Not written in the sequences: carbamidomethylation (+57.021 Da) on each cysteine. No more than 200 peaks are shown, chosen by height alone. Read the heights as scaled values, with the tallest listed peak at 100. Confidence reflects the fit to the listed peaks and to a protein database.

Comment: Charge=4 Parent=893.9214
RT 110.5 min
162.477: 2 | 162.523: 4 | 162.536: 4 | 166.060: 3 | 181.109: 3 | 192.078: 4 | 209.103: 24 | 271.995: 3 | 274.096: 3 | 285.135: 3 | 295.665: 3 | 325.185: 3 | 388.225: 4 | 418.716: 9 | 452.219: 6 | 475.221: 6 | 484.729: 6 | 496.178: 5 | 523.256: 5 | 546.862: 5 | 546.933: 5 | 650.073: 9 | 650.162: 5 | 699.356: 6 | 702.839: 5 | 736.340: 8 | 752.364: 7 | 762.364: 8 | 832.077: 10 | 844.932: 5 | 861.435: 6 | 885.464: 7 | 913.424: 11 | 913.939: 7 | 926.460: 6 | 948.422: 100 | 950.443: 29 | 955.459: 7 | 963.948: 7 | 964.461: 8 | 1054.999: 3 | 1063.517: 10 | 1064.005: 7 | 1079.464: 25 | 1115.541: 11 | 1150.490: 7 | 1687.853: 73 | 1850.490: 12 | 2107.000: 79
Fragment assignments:
y8 948.422
b19-H2O 2107.000
y9 1079.464
b2 209.103
b16 2+ 913.424
b23 3+ 832.077
y6 736.340
y10 1150.490
b17 2+ 963.948
b17-NH3 2+ 955.459
y4 452.219
int(PNI) 325.185
int(HF) 285.135
a2 181.109
Peptide: AHPNIHFSVMHPGWVDTPTIANAMPDFHSSMK
Match confidence: high
Other candidates: nothing close
Modifications: none | Formula: C160H234N44O44S3 | Calculated mass: 3571.6588 Da | Explained intensity: 50% | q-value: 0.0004

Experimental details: The sample was taken from Carassius carassius. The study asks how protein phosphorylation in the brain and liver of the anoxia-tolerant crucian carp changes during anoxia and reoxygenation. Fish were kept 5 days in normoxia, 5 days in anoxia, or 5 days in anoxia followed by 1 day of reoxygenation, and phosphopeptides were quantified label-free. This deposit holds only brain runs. Sample details: material: brain; extract: phosphopeptides (TiO2 enrichment). The peptides result from digestion with trypsin. Acquisition was done on Q Exactive.